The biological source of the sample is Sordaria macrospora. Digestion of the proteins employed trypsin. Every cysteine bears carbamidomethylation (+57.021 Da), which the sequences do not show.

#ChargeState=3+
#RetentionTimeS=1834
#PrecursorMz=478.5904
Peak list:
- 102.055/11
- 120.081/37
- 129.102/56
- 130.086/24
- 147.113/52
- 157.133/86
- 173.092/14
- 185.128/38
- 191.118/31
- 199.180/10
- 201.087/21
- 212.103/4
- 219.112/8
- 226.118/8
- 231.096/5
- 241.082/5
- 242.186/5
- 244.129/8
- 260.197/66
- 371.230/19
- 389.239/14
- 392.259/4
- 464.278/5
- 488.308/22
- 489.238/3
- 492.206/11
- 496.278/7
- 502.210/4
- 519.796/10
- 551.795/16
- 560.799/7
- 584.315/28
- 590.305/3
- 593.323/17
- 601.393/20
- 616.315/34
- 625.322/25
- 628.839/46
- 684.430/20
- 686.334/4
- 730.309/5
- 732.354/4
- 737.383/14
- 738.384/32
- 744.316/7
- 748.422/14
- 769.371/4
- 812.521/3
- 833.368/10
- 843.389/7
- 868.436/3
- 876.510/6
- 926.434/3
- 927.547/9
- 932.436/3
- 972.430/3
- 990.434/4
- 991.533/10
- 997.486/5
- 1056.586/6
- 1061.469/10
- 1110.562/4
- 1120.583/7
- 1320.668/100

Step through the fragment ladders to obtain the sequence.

With a charge of 3+, the precursor at m/z 478.5904 amounts to 1432.749 Da as a neutral molecule.

y ladder, read from the C-terminal end, beginning with water plus a proton (19.018):
y1 147.113: +128.095 = K
y2 260.197: +113.084 = L/I
y3 389.239: +129.042 = E
y4 488.308: +99.069 = V
y5 601.393: +113.085 = L/I
y6 748.422: +147.029 = M(+15.99)
y ion 1120.583: +372.161 = a gap consistent with W + W
y ion 1320.668: +200.085 = a gap that fits A + E (order open)
Between the last y ion and the whole peptide (MH+): 113.09 = L/I

b series, N-terminal end first, starting from the mass of a proton (1.007):
b2 185.128: +184.121 = a gap that fits A + L/I (order open)
b ion 686.334: +501.206 = a gap, not read here
b ion 833.368: +147.034 = M(+15.99)

Across the two ladders, b 185.128 to the complement of y 1320.668: 71.03 = A
Across the two ladders, b 185.128 to the complement of y 1120.583: 129.05 = E

Sequence with mass gaps: LAE[372.161 Da]M[Oxidation]LVELK. L stands for leucine or isoleucine, which have the same mass.

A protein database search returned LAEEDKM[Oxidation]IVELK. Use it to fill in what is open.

- EDK: calculated 372.164, observed 372.161
Calculated mass 1432.748 Da; observed 1432.749 Da.

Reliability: confident
Fragment matches: 102.055 is imm E; 129.102 is y1-H2O; 130.086 is y1-NH3; 147.113 is y1; 157.133 is a2; 173.092 is int. AE-CO; 185.128 is b2; 201.087 is int. AE; 242.186 is y2-H2O; 244.129 is int. DK; 260.197 is y2; 371.230 is y3-H2O; 389.239 is y3; 464.278 is y8-CH4SO++; 488.308 is y4; 489.238 is int. M[Oxidation]IVE; 496.278 is y8++; 502.210 is int. EEDK; 551.795 is y9-H2O++; 560.799 is y9++; 593.323 is y10-CH4SO++; 601.393 is y5; 616.315 is y10-H2O++; 625.322 is y10++; 684.430 is y6-CH4SO; 686.334 is b6; 748.422 is y6; 769.371 is b7-CH4SO; 812.521 is y7-CH4SO; 833.368 is b7; 927.547 is y8-CH4SO; 1056.586 is y9-CH4SO; 1110.562 is b10-CH4SO; 1120.583 is y9; 1320.668 is y11